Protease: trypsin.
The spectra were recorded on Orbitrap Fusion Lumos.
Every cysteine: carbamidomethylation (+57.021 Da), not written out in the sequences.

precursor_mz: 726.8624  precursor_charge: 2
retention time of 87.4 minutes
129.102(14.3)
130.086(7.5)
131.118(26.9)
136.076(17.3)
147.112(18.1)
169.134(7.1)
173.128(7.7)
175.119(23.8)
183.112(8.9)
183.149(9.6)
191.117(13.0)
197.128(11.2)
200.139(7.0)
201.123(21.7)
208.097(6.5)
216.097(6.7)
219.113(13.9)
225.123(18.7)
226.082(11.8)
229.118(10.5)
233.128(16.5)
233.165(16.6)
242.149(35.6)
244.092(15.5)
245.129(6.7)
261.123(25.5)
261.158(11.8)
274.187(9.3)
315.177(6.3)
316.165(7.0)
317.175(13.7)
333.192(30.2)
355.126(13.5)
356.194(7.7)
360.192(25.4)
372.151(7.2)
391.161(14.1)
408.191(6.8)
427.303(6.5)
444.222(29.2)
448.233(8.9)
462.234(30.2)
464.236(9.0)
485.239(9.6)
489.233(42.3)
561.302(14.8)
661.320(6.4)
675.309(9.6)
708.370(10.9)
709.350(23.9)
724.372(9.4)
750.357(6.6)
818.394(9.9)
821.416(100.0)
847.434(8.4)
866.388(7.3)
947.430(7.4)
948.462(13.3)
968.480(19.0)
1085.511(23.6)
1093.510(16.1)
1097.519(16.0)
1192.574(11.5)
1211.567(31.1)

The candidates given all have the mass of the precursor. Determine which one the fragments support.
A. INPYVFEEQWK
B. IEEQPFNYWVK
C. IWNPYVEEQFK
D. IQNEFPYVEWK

Result: D, IQNEFPYVEWK.

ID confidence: very high, 99%
Annotated peaks: 147.112 (y1), 333.192 (y2), 462.234 (y3), 561.302 (y4), 724.372 (y5), 821.416 (y6), 968.480 (y7), 1097.519 (y8), 1211.567 (y9), 242.149 (b2), 356.194 (b3), 485.239 (b4), 129.102 (y1-H2O), 130.086 (y1-NH3), 316.165 (y2-NH3), 444.222 (y3-H2O), 661.320 (y10-H2O²⁺), 225.123 (b2-NH3), 201.123 (internal VE-CO), 216.097 (internal NE-CO), 226.082 (internal NE-H2O), 229.118 (internal VE), 233.128 (internal PY-CO), 244.092 (internal NE), 245.129 (internal FP), 261.123 (internal PY), 360.192 (internal PYV), 372.151 (internal QNE), 391.161 (internal NEF), 408.191 (internal FPY), 489.233 (internal PYVE), 675.309 (internal PYVEW), 136.076 (imm Y)